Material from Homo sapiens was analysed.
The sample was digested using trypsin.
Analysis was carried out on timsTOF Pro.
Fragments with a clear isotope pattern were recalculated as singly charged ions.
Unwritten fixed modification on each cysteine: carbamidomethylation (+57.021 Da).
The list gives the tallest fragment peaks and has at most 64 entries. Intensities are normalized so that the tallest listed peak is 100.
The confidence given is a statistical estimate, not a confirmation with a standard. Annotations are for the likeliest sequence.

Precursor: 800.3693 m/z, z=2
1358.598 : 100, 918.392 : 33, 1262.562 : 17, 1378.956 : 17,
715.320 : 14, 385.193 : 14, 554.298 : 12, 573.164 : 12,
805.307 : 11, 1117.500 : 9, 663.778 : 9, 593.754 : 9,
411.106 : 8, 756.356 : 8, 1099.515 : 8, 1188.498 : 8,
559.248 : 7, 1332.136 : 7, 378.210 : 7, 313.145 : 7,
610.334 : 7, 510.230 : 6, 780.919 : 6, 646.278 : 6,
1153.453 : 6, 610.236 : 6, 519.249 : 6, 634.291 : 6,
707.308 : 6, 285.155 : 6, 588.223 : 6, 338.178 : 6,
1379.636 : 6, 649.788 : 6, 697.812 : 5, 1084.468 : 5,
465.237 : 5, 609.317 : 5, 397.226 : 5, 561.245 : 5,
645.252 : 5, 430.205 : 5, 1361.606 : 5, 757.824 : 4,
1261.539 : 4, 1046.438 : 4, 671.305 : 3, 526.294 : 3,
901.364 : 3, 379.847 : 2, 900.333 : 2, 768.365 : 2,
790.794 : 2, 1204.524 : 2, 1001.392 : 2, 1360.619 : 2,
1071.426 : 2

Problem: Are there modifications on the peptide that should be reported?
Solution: None.

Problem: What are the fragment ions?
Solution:
378.210,b5-H2O
554.298,b7
559.248,y10^2+
593.754,y11-H2O^2+
715.320,y14^2+
805.307,y6
901.364,y7-NH3
918.392,y7
1046.438,y9
1117.500,y10
1204.524,y11
1261.539,y12
1358.598,y13

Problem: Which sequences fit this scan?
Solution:
1. GLAPGSAGALCCNHSK | 0.99